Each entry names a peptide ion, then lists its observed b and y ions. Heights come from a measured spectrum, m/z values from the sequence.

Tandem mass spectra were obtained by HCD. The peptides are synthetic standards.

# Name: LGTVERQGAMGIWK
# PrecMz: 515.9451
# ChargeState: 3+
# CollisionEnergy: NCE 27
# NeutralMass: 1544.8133
# mass	relative abundance	Annotation
716.872	9999	y13++
688.361	4101	y12++
637.837	2737	y11++
588.303	2477	y10++
171.113	1116	b2
147.113	1068	y1
333.192	913	y2
634.338	543	y5
503.298	506	y4
523.782	493	y9++
841.453	477	b8
1100.552	341	b11
272.160	320	b3
705.375	264	y6
762.397	213	y7
1043.530	143	b10
550.779	126	b11++

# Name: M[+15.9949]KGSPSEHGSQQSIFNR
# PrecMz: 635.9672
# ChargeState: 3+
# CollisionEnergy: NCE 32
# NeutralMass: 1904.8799
# mass	relative abundance	Annotation
815.882	9999	y15++
743.855	7421	y13++
1036.517	6386	y9
587.292	4648	y10++
764.405	2553	y6
276.138	2265	b2
787.371	2151	y14++
436.230	2146	y3
979.496	2110	y8
175.119	1771	y1
879.930	1755	y16++
892.464	1667	y7
733.319	1572	b7
435.692	1520	b8++
549.314	1100	y4
464.203	1048	b9++
420.191	992	b4
1173.576	981	y10
289.162	963	y2
571.748	904	b11++
735.836	831	b14++
695.329	740	y12++
507.719	616	b10++
333.159	608	b3
651.813	563	y11++
167.083	555	b3++
604.276	546	b6
1389.651	258	y12
866.391	230	b16++
1302.619	194	y11
679.294	182	b13++

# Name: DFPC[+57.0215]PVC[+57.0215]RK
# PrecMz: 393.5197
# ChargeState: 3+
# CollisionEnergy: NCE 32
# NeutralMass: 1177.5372
# mass	relative abundance	Annotation
659.366	9999	y5
410.202	1472	y6++
330.187	1407	y5++
819.396	1344	y6
458.728	972	y7++
463.245	923	y3
147.113	814	y1
562.313	778	y4
263.103	322	b2
303.214	266	y2
281.660	109	y4++

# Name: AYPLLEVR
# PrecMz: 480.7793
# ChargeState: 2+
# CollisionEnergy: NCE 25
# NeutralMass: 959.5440
# mass	relative abundance	Annotation
363.729	9999	y6++
726.451	3318	y6
516.314	1111	y4
235.108	635	b2
629.398	515	y5
274.187	227	y2
403.230	221	y3
445.261	156	y7++
332.160	76	b3
175.119	51	y1
558.329	18	b5
687.371	17	b6

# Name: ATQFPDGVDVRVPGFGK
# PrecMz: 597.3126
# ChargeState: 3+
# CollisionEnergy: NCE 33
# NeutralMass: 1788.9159
# mass	relative abundance	Annotation
671.859	9999	y13++
745.394	3220	y14++
565.819	2785	y11++
430.261	2707	y8++
859.515	1677	y8
505.277	1643	y5
974.542	1422	y9
623.333	1385	y12++
204.134	1097	y2
1245.659	1073	y12
1130.632	1031	y11
301.151	1012	b3
147.113	851	y1
173.092	838	b2
1342.711	819	y13
760.446	455	y7
351.203	378	y3
604.345	370	y6
1073.610	245	y10
809.423	230	y15++
487.775	229	y9++
408.224	200	y4

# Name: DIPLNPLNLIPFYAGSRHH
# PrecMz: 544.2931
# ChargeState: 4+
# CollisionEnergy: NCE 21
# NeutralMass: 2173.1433
# mass	relative abundance	Annotation
649.344	9999	y11++
649.351	9999	y17+++
536.260	8754	y9++
536.269	8754	y4
706.365	3632	y12++
229.118	1857	b2
650.351	1415	b6
357.842	907	y9+++
592.802	705	y10++
868.455	684	y15++
553.298	654	b5
811.434	536	y14++
990.562	405	b9
1071.512	326	y9
541.291	307	y14+++
156.077	245	y1
395.537	192	y10+++